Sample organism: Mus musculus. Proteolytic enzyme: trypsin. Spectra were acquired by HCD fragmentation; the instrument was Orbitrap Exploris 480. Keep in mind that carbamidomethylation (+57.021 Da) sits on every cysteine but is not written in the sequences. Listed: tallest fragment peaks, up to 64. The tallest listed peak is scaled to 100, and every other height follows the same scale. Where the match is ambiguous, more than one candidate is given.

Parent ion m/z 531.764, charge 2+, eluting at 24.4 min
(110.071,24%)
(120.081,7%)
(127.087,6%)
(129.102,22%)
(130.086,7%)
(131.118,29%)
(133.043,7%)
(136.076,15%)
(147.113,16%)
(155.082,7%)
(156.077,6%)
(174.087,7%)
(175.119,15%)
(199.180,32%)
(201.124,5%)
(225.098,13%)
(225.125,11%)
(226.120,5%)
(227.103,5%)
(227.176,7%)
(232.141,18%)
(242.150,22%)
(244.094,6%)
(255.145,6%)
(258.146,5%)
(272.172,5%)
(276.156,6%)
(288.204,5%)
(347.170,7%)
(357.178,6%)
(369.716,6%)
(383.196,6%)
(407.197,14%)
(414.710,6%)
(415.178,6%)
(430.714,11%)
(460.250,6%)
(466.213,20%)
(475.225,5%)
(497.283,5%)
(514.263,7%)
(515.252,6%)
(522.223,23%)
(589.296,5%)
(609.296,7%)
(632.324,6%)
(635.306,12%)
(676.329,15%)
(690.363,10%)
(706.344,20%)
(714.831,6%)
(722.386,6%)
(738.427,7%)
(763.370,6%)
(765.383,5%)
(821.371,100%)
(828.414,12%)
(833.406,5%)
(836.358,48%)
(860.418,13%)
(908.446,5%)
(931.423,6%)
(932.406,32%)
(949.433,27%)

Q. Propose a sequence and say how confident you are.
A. {"IQDAIDMEK": "90%"}

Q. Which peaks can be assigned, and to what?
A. 129.102 y1-18, 130.086 y1-17, 147.113 y1, 225.125 b2-17, 242.150 b2, 244.094 internal-QD, 258.146 y2-18, 276.156 y2, 357.178 b3, 407.197 y3, 466.213 y8-18^2, 522.223 y4, 635.306 y5, 706.344 y6, 821.371 y7, 931.423 y8-18, 932.406 y8-17, 949.433 y8

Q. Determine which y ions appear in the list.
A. y1, y2, y3, y4, y5, y6, y7 and y8.

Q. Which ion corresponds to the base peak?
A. That peak, m/z 821.371, is y7: the last 7 residues (DAIDMEK), charge 1+.

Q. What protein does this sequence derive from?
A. ATP synthase peripheral stalk subunit b, mitochondrial (Atp5pb, Q9CQQ7), residues 146 to 154.